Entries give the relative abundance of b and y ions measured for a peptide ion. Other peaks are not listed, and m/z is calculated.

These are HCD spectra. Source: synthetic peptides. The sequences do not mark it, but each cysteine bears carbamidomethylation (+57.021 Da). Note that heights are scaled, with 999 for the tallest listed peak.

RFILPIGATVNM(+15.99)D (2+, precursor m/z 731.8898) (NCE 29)
281.080 500 y2+
304.177 60 b2+
395.123 709 y3+
417.261 200 b3+
434.774 50 b8++
485.298 50 b9++
494.192 80 y4+
530.345 999 b4+
595.239 100 y5+
627.398 40 b5+
665.371 130 b12++
740.482 360 b6+
797.503 150 b7+
868.540 400 b8+
933.435 280 y9+
969.588 300 b9+
1046.519 40 y10+
1068.656 569 b10+
1182.699 270 b11+

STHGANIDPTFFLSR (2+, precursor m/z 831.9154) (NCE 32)
175.119 90 y1+
262.151 40 y2+
326.146 140 b3+
375.235 30 y3+
383.167 150 b4+
454.204 120 b5+
522.303 50 y4+
568.247 100 b6+
669.372 20 y5+
681.331 80 b7+
737.875 360 y13++
788.399 20 y14++
796.358 110 b8+
867.472 999 y7+
982.499 220 y8+
1095.583 110 y9+
1209.626 200 y10+
1280.663 150 y11+
1337.685 380 y12+

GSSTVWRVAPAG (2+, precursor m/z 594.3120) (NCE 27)
145.061 40 b2+
147.076 10 y2+
244.129 999 y3+
315.166 100 y4+
333.140 30 b4+
387.698 10 b7++
428.245 20 y8++
432.209 50 b5+
437.233 10 b8++
472.751 40 b9++
521.277 100 b10++
556.796 50 b11++
570.336 100 y6+
618.288 10 b6+
756.415 609 y7+
774.389 60 b7+
855.484 190 y8+
873.458 90 b8+
944.495 709 b9+
956.531 70 y9+
1043.563 30 y10+

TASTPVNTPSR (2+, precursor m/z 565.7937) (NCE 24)
173.092 320 b2+
175.119 10 y1+
260.124 90 b3+
359.204 280 y3+
361.172 100 b4+
385.711 390 y7++
436.235 100 y8++
460.251 100 y4+
479.751 90 y9++
515.270 20 y10++
557.293 210 b6+
574.294 110 y5+
671.336 20 b7+
673.363 30 y6+
770.416 999 y7+
772.384 50 b8+
871.463 110 y8+
958.495 450 y9+

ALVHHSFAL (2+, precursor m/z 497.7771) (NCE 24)
132.102 130 y1+
185.128 130 b2+
203.139 220 y2+
284.197 20 b3+
323.177 30 b6++
350.207 20 y3+
396.711 400 b7++
405.716 140 y7++
421.256 40 b4+
432.230 999 b8++
462.259 50 y8++
558.315 60 b5+
574.298 50 y5+
645.347 100 b6+
711.357 150 y6+
792.415 220 b7+
810.426 200 y7+
863.452 220 b8+

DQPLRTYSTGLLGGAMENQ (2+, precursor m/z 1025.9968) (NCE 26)
147.076 905 y1+
244.093 624 b2+
261.119 624 y2+
390.162 219 y3+
521.202 219 y4+
610.331 187 b5+
616.817 156 b11++
706.282 624 y7+
730.381 219 b14++
765.899 219 b15++
819.367 406 y8+
831.419 187 b16++
874.442 500 b7+
895.941 531 b17++
904.454 718 y17++
952.962 375 b18++
961.474 406 b8+
989.472 281 y10+
1062.521 281 b9+
1232.627 874 b11+
1345.711 999 b12+
1402.733 281 b13+
1530.791 219 b15+

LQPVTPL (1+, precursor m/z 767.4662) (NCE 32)
229.155 999 y2+
242.150 679 b2+
330.202 709 y3+
339.203 100 b3+
438.271 110 b4+
526.324 639 y5+
539.319 150 b5+

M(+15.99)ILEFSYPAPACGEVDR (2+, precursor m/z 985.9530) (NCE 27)
175.119 40 y1+
261.127 120 b2+
290.146 10 y2+
374.211 170 b3+
389.214 20 y3+
452.203 20 y8++
503.253 120 b4+
536.248 20 y10++
575.278 30 y5+
650.322 70 b5+
737.354 50 b6+
900.417 40 b7+
903.399 190 y8+
974.436 40 y9+
1071.489 999 y10+
1234.552 180 y11+
1321.584 230 y12+
1468.653 190 y13+
1597.695 110 y14+
1710.779 70 y15+

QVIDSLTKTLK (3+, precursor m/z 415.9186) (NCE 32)
147.113 472 y1+
228.134 55 b2+
245.173 14 y4++
260.197 208 y2+
295.697 83 y5++
352.239 125 y6++
361.245 430 y3+
395.755 375 y7++
453.269 569 y8++
489.340 305 y4+
509.811 153 y9++
590.387 999 y5+
703.471 236 y6+
790.503 444 y7+
905.530 500 y8+

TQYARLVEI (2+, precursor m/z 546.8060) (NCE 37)
132.102 150 y1+
230.114 380 b2+
261.145 20 y2+
310.661 60 b5++
367.203 10 b6++
393.177 30 b3+
620.315 170 b5+
629.398 60 y5+
700.435 250 y6+
733.399 200 b6+
832.468 100 b7+
863.499 999 y7+
961.510 80 b8+
991.557 50 y8+

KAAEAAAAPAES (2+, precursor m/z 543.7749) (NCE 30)
106.050 70 y1+
235.092 110 y2+
271.176 20 b3+
306.130 10 y3+
307.169 10 b7++
342.687 80 b8++
391.214 200 b9++
400.219 30 b4+
403.182 420 y4+
426.732 40 b10++
471.256 50 b5+
474.219 60 y5+
491.254 20 b11++
542.293 90 b6+
613.330 240 b7+
684.367 999 b8+
781.420 40 b9+
852.457 390 b10+
981.500 50 b11+

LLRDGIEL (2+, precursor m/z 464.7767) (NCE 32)
132.102 589 y1+
227.175 50 b2+
383.277 50 b3+
399.229 20 b7++
498.303 60 b4+
555.325 430 b5+
668.409 999 b6+
702.378 210 y6+
797.452 939 b7+
815.462 150 y7+